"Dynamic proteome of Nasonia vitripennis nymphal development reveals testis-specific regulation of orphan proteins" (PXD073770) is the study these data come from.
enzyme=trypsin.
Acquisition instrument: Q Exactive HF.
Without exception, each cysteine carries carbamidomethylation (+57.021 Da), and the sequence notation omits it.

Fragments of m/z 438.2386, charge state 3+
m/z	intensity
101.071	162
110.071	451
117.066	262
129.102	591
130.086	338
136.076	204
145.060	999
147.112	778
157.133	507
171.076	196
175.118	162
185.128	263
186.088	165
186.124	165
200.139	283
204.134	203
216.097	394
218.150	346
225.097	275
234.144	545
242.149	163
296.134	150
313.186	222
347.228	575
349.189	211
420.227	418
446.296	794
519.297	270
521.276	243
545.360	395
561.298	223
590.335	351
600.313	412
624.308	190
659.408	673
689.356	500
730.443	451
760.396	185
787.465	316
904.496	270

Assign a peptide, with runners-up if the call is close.
IASHSQVAVAMAK (99%)

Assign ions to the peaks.
Imm-Q = 101.07; Imm-H = 110.07; y1-H2O = 129.10; y1-NH3 = 130.09; y1 = 147.11; a2 = 157.13; b2 = 185.13; y2-H2O = 200.14; y2 = 218.15; internal ASH = 296.13; y3 = 349.19; y4 = 420.23; y5 = 519.30; y10^2 = 521.28; y6 = 590.34; y12^2 = 600.31; b6 = 624.31; y9 = 904.50
Apparently also in the isolation window: LAGALESGR, charge 2, m/z 437.24; its peaks: y1 = 175.12; b3 = 242.15; b4 = 313.19; y5 = 561.30; y7 = 689.36; y8 = 760.40